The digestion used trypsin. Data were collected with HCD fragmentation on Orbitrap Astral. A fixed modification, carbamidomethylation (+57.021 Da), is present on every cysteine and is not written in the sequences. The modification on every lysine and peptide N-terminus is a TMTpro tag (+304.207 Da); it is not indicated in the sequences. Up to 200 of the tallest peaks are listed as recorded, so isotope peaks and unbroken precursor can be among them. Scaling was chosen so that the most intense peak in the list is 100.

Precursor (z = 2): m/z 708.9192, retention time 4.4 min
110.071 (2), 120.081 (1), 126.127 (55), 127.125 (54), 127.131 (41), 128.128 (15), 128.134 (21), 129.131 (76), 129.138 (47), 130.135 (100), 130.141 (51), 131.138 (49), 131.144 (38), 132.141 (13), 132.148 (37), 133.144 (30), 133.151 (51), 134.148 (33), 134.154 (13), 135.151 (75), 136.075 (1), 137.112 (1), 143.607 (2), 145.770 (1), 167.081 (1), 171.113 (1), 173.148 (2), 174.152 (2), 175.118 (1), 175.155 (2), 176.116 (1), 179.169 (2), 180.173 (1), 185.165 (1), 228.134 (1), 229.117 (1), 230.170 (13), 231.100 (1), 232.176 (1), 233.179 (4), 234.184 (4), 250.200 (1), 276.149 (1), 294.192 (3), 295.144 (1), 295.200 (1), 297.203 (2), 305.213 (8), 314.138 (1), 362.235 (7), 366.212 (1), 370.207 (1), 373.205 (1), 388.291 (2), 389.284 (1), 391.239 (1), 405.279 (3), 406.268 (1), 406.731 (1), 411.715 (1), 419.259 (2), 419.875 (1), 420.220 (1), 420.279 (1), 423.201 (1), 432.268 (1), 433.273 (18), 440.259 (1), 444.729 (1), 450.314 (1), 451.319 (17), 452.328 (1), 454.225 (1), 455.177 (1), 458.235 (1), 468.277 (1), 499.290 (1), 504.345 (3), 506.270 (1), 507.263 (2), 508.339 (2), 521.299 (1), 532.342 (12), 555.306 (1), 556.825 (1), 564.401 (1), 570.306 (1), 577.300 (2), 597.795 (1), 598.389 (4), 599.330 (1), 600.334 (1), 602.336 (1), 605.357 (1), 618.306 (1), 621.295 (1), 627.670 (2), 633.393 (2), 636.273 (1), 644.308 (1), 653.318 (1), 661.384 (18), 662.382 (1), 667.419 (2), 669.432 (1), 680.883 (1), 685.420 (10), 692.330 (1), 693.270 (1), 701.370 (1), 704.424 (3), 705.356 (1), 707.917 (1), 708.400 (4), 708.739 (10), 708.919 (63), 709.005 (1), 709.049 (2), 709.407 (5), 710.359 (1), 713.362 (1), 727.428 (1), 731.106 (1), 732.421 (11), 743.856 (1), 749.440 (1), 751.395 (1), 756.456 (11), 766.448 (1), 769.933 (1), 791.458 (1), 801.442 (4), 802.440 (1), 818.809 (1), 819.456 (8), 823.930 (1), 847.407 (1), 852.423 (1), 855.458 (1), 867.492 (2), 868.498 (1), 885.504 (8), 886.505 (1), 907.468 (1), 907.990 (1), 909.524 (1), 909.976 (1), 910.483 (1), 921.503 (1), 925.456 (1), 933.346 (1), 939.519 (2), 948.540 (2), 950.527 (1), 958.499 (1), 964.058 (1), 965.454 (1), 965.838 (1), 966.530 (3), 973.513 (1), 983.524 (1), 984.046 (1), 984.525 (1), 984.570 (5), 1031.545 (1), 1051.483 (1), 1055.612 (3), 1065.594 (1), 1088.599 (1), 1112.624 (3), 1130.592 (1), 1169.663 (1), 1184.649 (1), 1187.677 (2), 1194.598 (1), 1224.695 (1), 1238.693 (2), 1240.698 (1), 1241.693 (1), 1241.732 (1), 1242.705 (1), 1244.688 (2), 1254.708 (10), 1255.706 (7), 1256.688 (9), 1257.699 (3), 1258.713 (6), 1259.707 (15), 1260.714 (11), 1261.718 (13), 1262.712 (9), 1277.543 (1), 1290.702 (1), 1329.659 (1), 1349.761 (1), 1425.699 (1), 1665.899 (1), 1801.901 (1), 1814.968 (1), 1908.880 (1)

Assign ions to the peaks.
| m/z | ion |
|---|---|
| 451.32 | y1 +K |
| 598.39 | y2 +F |
| 685.42 | y3 +S |
| 756.46 | y4 +A |
| 885.50 | y5 +E |
| 984.57 | y6 +V |
| 1055.61 | y7 +A |
| 362.24 | b1 +G |
| 433.27 | b2 +A |
| 532.34 | b3 +V |
| 661.38 | b4 +E |
| 732.42 | b5 +A |
| 819.46 | b6 +S |
| 966.53 | b7 +F |
| 667.42 | y3-H2O |
| 867.49 | y5-H2O |
| 801.44 | b6-H2O |
| 405.28 | a2 |
| 504.35 | a3 |
| 633.39 | a4 |
| 704.42 | a5 |
| 791.46 | a6 |
| 708.92 | precursor^2 |
| 171.11 | int AV |
| 229.12 | int VE |
| 120.08 | imm(F) |
| 305.21 | whole tag |
| 126.13 | reporter ion |
| 127.13 | reporter ion |
| 127.13 | reporter ion |
| 128.13 | reporter ion |
| 128.13 | reporter ion |
| 129.13 | reporter ion |
| 129.14 | reporter ion |
| 130.14 | reporter ion |
| 130.14 | reporter ion |
| 131.14 | reporter ion |
| 131.14 | reporter ion |
| 132.14 | reporter ion |
| 132.15 | reporter ion |
| 133.14 | reporter ion |
| 133.15 | reporter ion |
| 134.15 | reporter ion |
| 134.15 | reporter ion |
| 135.15 | reporter ion |
| 662.38 | b4 iso1 |
| 802.44 | b6-H2O iso1 |
| 868.50 | y5-H2O iso1 |
| 886.51 | y5 iso1 |

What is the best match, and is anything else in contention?
GAVEASFK (99%)

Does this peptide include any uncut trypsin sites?
No missed cleavages.

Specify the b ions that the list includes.
b1, b2, b3, b4, b5, b6 and b7.

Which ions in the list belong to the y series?
y1, y2, y3, y4, y5, y6 and y7.

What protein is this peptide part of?
Pyruvate kinase PKM (PKM, P14618), residues 415 to 422.